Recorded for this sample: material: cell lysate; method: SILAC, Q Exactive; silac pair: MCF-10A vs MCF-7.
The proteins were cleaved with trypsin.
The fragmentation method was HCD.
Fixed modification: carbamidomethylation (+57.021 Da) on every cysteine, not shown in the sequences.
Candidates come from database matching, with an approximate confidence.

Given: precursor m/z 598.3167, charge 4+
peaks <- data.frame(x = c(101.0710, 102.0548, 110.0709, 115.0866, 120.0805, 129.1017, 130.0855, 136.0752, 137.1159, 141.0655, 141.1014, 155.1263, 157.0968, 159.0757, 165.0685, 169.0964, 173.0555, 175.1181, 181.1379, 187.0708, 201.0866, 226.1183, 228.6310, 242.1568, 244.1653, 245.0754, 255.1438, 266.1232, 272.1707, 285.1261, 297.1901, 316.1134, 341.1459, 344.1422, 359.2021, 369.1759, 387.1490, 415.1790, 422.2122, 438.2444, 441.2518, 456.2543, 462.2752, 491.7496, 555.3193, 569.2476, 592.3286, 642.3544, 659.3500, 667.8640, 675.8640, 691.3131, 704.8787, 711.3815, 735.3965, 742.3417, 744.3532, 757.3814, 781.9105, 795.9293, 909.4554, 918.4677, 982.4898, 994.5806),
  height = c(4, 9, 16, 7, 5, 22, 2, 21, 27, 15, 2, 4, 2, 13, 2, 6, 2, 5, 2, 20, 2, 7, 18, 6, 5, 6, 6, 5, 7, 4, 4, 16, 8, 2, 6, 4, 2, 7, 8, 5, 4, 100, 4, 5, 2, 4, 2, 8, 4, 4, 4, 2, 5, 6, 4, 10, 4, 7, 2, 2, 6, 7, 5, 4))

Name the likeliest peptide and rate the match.
ADEVAPAKKAKPAMPQDSVPSPR
Certainty: almost certain

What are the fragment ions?
ion	m/z
y4	456.25
b2	187.07
y4++	228.63
b3	316.11
a2	159.08
immonium E	102.05
internal PQD	341.15
y6	642.35
y7	757.38
b18++	918.47
y2	272.17
internal PQ	226.12
b4	415.18
y3	359.20
y2-NH3	255.14
internal AP	169.10
internal DE	245.08
b18-H2O++	909.46
y4-H2O	438.24
b14++	704.88
y1	175.12
y9++	491.75
y9	982.49
immonium Q	101.07
y21+++	735.40
internal PAK	297.19
y5	555.32
internal DEV	344.14
internal AP-CO	141.10

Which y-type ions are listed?
y1, y2, y3, y4, y5, y6, y7, y9 and y21.

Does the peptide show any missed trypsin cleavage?
The sequence shows 2: after K8 and K9.